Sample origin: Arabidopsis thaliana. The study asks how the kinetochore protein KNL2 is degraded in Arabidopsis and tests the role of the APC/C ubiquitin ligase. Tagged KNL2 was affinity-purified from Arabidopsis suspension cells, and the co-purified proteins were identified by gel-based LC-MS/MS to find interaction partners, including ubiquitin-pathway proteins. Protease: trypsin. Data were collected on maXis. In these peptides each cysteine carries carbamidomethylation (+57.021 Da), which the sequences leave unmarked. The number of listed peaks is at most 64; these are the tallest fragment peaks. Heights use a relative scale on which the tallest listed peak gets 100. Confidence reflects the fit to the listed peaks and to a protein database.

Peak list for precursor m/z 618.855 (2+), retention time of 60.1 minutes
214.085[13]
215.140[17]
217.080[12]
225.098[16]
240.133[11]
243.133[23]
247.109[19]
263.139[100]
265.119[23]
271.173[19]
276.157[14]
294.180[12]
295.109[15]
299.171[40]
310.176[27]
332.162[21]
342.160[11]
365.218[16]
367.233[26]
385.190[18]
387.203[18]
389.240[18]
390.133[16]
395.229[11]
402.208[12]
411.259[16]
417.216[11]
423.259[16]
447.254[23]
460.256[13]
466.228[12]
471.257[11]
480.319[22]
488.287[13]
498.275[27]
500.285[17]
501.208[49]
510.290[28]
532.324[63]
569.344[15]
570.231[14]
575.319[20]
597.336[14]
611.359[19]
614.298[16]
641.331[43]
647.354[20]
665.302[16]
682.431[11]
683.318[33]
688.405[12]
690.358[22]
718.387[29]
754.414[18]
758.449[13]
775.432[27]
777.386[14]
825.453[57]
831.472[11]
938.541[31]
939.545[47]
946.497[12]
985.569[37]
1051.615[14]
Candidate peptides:
1. NAILAIMSIYK (prob. 0.99)
Chemical formula: C57H97N13O15S
Theoretical neutral mass: 1235.6948 Da
Matched intensity: 23%
Backbone bonds with an ion: 8 of 10
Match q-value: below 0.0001
Measured neutral mass: 1235.695 Da
Order not shown by the fragments: N1-A2, Y10-K11
Peak identities: 271.17 [a3]; 299.17 [b3]; 310.18 [y2]; 332.16 [int(IMS)]; 395.23 [b4-NH3]; 423.26 [y3]; 510.29 [y4]; 641.33 [y5]; 754.41 [y6]; 825.45 [y7]; 938.54 [y8]; 1051.62 [y9]